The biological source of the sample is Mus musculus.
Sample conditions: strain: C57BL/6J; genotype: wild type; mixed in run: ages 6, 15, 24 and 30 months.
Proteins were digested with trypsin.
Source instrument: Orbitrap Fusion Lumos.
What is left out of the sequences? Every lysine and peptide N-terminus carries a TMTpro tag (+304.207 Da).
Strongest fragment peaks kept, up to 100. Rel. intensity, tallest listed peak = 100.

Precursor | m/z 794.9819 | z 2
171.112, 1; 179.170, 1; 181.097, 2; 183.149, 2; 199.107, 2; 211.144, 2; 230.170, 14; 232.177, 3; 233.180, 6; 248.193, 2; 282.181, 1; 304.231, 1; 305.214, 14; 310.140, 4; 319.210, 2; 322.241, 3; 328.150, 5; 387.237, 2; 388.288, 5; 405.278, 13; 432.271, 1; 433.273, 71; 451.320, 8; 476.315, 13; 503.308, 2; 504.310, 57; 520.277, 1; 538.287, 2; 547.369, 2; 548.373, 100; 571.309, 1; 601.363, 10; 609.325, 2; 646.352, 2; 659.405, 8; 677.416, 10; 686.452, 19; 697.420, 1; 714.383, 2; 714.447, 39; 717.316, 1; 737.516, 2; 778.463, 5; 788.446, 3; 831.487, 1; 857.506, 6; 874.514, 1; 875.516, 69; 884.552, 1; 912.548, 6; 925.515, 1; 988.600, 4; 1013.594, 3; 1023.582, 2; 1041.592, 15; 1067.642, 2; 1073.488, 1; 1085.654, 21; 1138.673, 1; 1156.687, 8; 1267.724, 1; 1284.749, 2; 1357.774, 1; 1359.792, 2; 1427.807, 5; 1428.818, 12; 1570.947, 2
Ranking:
1. QAPLPTEPK (confidence 0.99)
PTMs: only the fixed ones; Calculated monoisotopic mass: 1587.9481 Da; Precursor error: +0.7 ppm; Intensity explained: 86%; Source protein: Solute carrier family 23 member 1 (Slc23a1, Q9Z2J0)
Identified fragments:
  548.37 y2
  433.27 b1
  875.52 y5
  504.31 b2
  714.45 b4
  1085.65 y7
  686.45 a4
  1041.59 b7
  305.21 cleaved tag
  476.32 a2
  405.28 a1
  677.42 y3
  601.36 b3
  1156.69 y8
  451.32 y1
  659.41 y3-H2O
  857.51 y5-H2O
  912.55 b6
  328.15 int(PTE)
  778.46 y4
  988.60 y6
  310.14 int(PTE-H2O)
  1013.59 a7
  1023.58 b7-H2O
  538.29 int(PLPTE)
  183.15 int(PL-CO)
  181.10 int(PT-H2O)
  211.14 int(PL)
  1067.64 y7-H2O
  199.11 int(PT)
  697.42 b4-NH3
  884.55 a6
  1138.67 y8-H2O
  171.11 int(PT-CO)
  282.18 int(APL)